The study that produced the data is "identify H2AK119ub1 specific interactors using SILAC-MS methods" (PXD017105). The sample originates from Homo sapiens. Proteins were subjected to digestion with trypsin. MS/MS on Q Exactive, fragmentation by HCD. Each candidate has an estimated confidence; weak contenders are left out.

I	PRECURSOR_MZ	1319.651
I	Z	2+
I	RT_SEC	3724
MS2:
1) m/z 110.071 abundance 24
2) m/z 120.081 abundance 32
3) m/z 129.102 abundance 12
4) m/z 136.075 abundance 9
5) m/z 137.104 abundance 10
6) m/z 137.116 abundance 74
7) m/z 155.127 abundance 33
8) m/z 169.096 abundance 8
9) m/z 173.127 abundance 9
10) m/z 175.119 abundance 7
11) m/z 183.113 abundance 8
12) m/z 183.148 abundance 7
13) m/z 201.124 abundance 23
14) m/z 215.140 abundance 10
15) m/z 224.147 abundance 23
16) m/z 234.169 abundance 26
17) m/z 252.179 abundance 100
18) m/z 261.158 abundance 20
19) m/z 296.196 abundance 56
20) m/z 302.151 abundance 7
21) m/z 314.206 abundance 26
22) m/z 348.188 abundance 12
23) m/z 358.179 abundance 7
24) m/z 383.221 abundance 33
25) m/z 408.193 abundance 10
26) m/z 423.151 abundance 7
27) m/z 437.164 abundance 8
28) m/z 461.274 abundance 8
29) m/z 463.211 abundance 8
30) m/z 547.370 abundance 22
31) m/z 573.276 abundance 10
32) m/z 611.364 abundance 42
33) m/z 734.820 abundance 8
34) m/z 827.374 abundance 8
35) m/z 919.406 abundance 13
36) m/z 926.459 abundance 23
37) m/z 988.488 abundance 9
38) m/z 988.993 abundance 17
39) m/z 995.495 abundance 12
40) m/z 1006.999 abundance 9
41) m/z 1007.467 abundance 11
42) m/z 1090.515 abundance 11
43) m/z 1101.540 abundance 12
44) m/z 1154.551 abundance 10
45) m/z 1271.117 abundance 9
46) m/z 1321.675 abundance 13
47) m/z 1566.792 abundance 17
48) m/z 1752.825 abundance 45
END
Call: VTLFSDSK[+8.0142]PLGSEDIDNQGLMMPK[+8.0142]
Assignment confidence: 90%
Theoretical neutral mass: 2637.3001 Da | Intensity explained: 67% | Bonds covered: 9 of 23 | Protein's organism: Homo sapiens
Explained peaks: 120.081 is imm(F), 137.116 is y1-H2O+, 155.127 is y1+, 173.127 is a2+, 183.113 is b2-H2O+, 201.124 is b2+, 215.140 is TL internal, 224.147 is SK[+8.0142] internal, 234.169 is y2-H2O+, 252.179 is y2+, 261.158 is LF internal, 296.196 is b3-H2O+, 302.151 is GLM internal, 314.206 is b3+, 348.188 is LFS internal, 383.221 is y3+, 437.164 is FSDS internal, 461.274 is b4+, 734.820 is y13-NH3++, 926.459 is y8+, 988.488 is y18++, 988.993 is y18++ M+1, 1154.551 is y21-NH3++, 1752.825 is y16+